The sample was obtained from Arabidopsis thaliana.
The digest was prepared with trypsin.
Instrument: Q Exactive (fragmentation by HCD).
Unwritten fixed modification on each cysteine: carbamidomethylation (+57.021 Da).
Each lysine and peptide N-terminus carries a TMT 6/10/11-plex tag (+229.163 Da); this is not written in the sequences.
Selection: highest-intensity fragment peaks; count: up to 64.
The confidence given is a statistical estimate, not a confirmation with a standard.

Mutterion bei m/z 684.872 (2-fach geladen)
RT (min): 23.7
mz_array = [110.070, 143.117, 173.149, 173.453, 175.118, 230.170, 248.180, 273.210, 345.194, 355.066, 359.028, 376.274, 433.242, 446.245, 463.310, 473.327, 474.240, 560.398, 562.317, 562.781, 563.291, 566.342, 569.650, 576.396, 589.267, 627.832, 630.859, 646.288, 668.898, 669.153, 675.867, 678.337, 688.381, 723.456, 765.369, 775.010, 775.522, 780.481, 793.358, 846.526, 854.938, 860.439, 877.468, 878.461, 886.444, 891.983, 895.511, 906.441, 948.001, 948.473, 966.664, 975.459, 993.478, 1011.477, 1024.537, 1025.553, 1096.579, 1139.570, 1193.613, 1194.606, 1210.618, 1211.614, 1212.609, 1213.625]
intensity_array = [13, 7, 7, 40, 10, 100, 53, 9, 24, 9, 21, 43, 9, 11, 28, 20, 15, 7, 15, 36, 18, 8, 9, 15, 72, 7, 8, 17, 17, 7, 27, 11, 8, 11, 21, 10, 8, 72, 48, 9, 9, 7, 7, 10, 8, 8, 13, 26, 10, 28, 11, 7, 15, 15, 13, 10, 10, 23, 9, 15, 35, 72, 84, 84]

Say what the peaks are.
376.274 → y1
463.310 → y2
576.396 → y3
723.456 → y4
780.481 → y5
895.511 → y6
1024.537 → y7
345.194 → b1
474.240 → b2
589.267 → b3
646.288 → b4
793.358 → b5
906.441 → b6
993.478 → b7
975.459 → b7-H2O
446.245 → a2
675.867 → precursor-H2O²⁺
230.170 → cleaved tag

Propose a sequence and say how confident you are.
DEDGFLSK (0.99)

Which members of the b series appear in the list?
b1, b2, b3, b4, b5, b6 and b7.